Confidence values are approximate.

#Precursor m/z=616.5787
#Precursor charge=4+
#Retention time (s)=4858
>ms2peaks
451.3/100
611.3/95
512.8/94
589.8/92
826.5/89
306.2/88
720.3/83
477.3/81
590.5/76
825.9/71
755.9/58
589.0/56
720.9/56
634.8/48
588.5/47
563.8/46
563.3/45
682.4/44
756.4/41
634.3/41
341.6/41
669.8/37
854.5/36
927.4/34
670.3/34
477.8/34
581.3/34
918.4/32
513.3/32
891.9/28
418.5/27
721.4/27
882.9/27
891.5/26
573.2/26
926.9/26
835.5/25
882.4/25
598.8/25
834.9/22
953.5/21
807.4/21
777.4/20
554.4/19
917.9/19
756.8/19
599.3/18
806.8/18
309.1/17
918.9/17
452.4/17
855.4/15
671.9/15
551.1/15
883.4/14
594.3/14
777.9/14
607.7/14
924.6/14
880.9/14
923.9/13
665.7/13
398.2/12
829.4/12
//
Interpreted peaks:
451.3 → y1
611.3 → y2
682.4 → y3
634.8 → y8²⁺
669.8 → y9²⁺
720.3 → y10²⁺
755.9 → y11²⁺
581.3 → b2
854.5 → b5
953.5 → b6
563.8 → b8²⁺
598.8 → b9²⁺
834.9 → b13²⁺
891.5 → b14²⁺
927.4 → b15²⁺
594.3 → y2-NH3
554.4 → b8-H2O²⁺
777.4 → b12²⁺ or y4-H2O
452.4 → y1 M+1
855.4 → b5 M+1
Best candidate: [TMTpro]-LYESGVATAEDIDIAC[Carbamidomethyl]K[TMTpro] (prob. 0.99)
Modified residues: a TMTpro tag on the N-terminus, carbamidomethylation on C16 and a TMTpro tag on K17 | Molecular formula: C95[13C]14H177N21[15N]4O36S | Monoisotopic mass: 2462.2860 Da | Intensity explained: 34% | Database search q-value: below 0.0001 | Neutral mass: 2462.286 Da

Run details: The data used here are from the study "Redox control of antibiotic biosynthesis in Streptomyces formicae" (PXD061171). Organism(s): Streptomyces formicae. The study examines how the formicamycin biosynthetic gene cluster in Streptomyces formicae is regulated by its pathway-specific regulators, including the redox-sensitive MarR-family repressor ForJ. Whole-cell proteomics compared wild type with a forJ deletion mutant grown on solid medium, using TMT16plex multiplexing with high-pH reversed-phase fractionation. Experimental condition: material: whole-cell biomass; medium: SFM agar; time: 5 days growth. For digestion, trypsin was used. MS instrument: Orbitrap Eclipse | fragmentation: CID. The fragment scans are low resolution (about ±0.5 m/z).